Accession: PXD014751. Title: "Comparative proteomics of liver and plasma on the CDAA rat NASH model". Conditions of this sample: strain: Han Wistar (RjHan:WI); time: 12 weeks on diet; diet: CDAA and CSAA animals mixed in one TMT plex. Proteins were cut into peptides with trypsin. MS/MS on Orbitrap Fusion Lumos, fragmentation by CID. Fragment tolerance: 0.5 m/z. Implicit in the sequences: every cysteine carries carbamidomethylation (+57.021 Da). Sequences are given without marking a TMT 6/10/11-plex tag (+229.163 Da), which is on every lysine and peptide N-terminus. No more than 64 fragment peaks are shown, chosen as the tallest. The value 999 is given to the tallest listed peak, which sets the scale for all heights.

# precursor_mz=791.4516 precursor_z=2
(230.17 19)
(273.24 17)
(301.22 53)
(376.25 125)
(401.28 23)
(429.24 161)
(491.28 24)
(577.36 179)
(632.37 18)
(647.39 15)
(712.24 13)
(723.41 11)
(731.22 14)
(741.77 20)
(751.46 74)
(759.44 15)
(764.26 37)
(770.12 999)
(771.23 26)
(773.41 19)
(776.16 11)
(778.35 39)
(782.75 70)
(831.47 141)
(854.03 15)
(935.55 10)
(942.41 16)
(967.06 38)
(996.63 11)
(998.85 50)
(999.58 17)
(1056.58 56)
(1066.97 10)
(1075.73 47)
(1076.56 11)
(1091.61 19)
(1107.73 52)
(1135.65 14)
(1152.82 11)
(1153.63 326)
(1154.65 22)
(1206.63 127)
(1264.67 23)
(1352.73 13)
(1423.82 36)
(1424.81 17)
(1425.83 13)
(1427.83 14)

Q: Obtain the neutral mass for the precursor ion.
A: 1580.889 Da, the result of (m/z minus 1.00728) times 2.

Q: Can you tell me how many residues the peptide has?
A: A total of 11 residues.

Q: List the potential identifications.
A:
1. AQPPQPSGVDK | very high, 99%

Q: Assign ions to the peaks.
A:
376.25,y1
491.28,y2
647.39,y4
831.47,y6
1056.58,y8
1153.63,y9
577.36,y9 2+
301.22,b1
429.24,b2
751.46,b5
935.55,b7
1091.61,b9
1206.63,b10
1135.65,y9-H2O
1264.67,y10-NH3
273.24,a1
401.28,a2
1154.65,y9 isotope

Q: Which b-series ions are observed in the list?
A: b1, b2, b5, b7, b9 and b10.

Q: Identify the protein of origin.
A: Sulfotransferase (Sult1c2, A0A8I6ARK1), residues 86 to 96.